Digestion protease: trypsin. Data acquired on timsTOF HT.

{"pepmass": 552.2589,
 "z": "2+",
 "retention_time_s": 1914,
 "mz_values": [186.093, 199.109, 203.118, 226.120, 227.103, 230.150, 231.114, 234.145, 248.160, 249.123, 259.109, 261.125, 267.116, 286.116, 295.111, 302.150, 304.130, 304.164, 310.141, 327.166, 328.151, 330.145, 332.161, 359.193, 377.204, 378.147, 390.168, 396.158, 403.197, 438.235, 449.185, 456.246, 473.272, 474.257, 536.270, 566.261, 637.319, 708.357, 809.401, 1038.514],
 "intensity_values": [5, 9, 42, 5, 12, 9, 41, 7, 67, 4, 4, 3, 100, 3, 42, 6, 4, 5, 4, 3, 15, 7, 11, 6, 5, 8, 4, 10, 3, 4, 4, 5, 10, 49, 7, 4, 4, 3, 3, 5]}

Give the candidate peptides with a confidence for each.
M[Oxidation]FTAYPQ[Deamidated]TK [firm]

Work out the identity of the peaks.
mz,ion
199.109,PQ[Deamidated]-CO internal
227.103,PQ[Deamidated] internal
230.150,y(2)-H2O
231.114,b(2)-CH4SO
248.160,y(2)
249.123,FT internal
261.125,YP internal
267.116,a(2)
295.111,b(2)
310.141,PQ[Deamidated]T-H2O internal
328.151,PQ[Deamidated]T internal
332.161,b(3)-CH4SO
359.193,y(3)-H2O
377.204,y(3)
378.147,b(3)-H2O
390.168,YPQ[Deamidated] internal
396.158,b(3)
403.197,b(4)-CH4SO
449.185,b(4)-H2O
456.246,y(4)-H2O
474.257,y(4)
566.261,b(5)-CH4SO
637.319,y(5)
708.357,y(6)
809.401,y(7)

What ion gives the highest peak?
The peak at m/z 267.116 is a(2): the first 2 residues (MF), charge 1+, minus CO.